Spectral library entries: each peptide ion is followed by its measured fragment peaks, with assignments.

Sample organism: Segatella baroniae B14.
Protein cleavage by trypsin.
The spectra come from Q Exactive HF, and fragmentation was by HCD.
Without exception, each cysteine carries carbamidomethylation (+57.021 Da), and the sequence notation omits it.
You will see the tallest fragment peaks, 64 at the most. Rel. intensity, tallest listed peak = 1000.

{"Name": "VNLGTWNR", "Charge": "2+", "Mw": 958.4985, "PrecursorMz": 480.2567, "moz": [70.066,70.366,72.082,84.045,84.081,86.097,87.056,88.040,102.056,110.061,112.088,117.103,120.081,127.087,129.103,136.076,141.103,147.113,158.093,159.092,159.113,169.098,169.134,175.119,183.113,186.124,197.093,200.103,200.140,214.119,217.137,219.133,228.135,272.135,282.182,289.163,294.182,299.174,301.187,308.155,310.176,327.203,339.204,364.696,367.199,378.694,404.691,413.699,458.213,462.740,475.242,567.290,568.293,576.290,615.302,616.291,633.312,728.392,729.378,746.396,756.394,825.401,843.414,860.440], "int": [31,17,1000,22,14,227,24,28,14,13,14,15,20,34,19,25,14,17,19,33,15,147,67,112,26,90,178,13,119,602,33,17,47,38,33,45,43,15,58,14,14,23,20,20,16,13,16,15,19,16,106,13,15,125,48,26,433,18,16,260,21,27,40,82], "label": ["","","V immonium","","","L/I immonium","N immonium","","","","R-NH3 immonium","","","","","","","","y1-NH3","W immonium","","","","y1","","a2","b2-NH3","","internal NL-CO","b2","","","internal NL","y2-NH3","","y2","","","","y5-H2O++","b3-NH3","b3","","y6-H2O++","b4-NH3","","","","y3-NH3","","y3","","","y4","y5-H2O","y5-NH3","y5","y6-H2O","","y6","","","y7-NH3","y7"]}
Estimated confidence: very high, 99%

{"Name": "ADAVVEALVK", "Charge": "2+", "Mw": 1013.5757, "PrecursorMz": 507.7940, "moz": [72.081,73.155,84.045,84.081,86.097,88.040,115.087,120.080,129.102,130.086,136.075,141.066,143.118,147.113,157.133,159.076,171.112,171.148,175.118,185.128,186.087,187.071,199.144,201.087,201.123,212.102,215.819,229.118,230.113,240.097,240.133,242.149,246.181,258.108,268.129,270.178,284.197,286.140,300.155,311.171,314.170,328.187,329.181,339.166,357.176,359.265,383.264,385.247,399.223,413.239,430.306,431.304,470.259,484.322,512.306,541.335,559.344,583.345,658.412,662.353,698.356,757.479,828.519,943.544], "int": [341,39,32,83,253,22,68,37,130,94,112,312,275,153,27,283,160,46,27,35,21,642,50,33,27,55,19,61,99,51,27,32,192,729,23,27,39,68,260,317,86,29,134,23,87,96,20,97,115,255,198,32,68,37,127,48,299,69,1000,47,19,274,190,36], "label": ["V immonium","","E-H2O immonium","K-NH3 immonium","L/I immonium","D immonium","","","y1-H2O","y1-NH3","","","internal AV-CO","y1","internal AL-CO","a2","internal AV","internal VV-CO","","internal AL","","b2","internal VV","internal EA","internal VE-CO","","","internal VE","a3","b3-H2O","","","y2","b3","","","internal ALV","internal DAV","internal VEA","","internal EAL","internal VVE","a4","b4-H2O","b4","y3","","","internal AVVE","internal VEAL","y4","","","","","y5-H2O","y5","","y6","","","y7","y8","y9"]}
Estimated confidence: very high, 99%